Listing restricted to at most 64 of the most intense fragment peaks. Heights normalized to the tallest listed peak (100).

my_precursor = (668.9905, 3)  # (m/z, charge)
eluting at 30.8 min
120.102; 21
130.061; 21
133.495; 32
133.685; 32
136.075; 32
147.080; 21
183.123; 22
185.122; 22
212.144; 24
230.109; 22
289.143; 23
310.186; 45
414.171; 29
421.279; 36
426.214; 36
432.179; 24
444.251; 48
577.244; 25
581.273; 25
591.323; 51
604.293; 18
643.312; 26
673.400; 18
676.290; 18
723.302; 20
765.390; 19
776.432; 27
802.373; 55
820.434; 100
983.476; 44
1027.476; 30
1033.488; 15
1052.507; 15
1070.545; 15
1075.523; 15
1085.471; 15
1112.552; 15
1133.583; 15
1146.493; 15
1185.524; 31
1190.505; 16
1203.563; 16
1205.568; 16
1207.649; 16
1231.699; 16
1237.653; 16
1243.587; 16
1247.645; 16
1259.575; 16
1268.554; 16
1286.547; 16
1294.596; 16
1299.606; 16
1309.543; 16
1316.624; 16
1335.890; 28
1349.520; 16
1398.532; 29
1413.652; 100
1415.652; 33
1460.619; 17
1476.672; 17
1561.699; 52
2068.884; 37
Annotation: 444.25 is y_4, 591.32 is y_5, 820.43 is b_8, 983.48 is b_9, 1185.52 is b_11, 1561.70 is b_14, 1052.51 is b_10-H2O, 136.08 is immonium Y
Interpretation: TPQGPPEIYSDTQFPSLQ
Chance of being right: 90%
Modifications: none | Calculated monoisotopic mass: 2003.9476 Da | Error: +1.0 ppm | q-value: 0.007 | Protein's organism: Homo sapiens | Neutral mass: 2003.950 Da | Stretches of unproven order: T1-I8, S10-D11, T12-Q13, P15-Q18

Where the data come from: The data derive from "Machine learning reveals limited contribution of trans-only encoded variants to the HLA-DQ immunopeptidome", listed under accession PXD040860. Origin (species): Homo sapiens. Sample details: run type: fraction series; strain: IHW09093; material: HLA-homozygous B lymphoblastoid cells; medium: RPMI with 15% fetal bovine serum and sodium pyruvate; extract: HLA-DQ-bound peptides (SPVL3 antibody affinity eluate); fraction: RP-HPLC fraction 23. Keep in mind that nobody digested this sample with a protease before measuring it. These spectra were measured on TripleTOF 5600.